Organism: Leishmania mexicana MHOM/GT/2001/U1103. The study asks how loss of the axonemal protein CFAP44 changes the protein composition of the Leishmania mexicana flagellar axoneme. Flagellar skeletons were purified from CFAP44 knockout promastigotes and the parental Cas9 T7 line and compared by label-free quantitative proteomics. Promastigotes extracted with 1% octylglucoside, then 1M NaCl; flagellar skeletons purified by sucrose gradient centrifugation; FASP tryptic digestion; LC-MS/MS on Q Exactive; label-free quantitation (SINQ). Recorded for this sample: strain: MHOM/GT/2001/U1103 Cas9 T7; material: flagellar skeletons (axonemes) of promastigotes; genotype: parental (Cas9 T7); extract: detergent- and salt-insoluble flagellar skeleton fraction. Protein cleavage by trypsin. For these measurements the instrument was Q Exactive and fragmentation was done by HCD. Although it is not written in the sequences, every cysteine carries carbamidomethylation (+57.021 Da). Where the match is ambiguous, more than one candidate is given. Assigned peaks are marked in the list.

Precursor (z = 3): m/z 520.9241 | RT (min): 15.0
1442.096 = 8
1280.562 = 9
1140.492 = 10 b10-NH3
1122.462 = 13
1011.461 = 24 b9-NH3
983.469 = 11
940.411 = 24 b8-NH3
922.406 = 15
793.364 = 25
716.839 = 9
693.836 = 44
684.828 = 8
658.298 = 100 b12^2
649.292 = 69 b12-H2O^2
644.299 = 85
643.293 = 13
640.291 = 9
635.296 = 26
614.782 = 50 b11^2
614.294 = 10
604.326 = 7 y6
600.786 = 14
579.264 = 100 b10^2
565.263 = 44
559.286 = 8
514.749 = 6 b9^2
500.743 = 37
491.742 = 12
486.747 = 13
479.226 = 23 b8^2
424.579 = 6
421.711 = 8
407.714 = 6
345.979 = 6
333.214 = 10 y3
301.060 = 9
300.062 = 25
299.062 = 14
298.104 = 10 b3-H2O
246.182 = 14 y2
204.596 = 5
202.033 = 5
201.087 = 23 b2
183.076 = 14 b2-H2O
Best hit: EADARREEAEASVK - 90%
Monoisotopic mass: 1559.7540 Da | Error: -2.2 ppm | Intensity explained: 49% | Backbone bonds with an ion: 6 of 13 | Species: Leishmania mexicana | Neutral mass: 1559.750 Da | Stretches of unproven order: E1-A2, D3-E8, V13-K14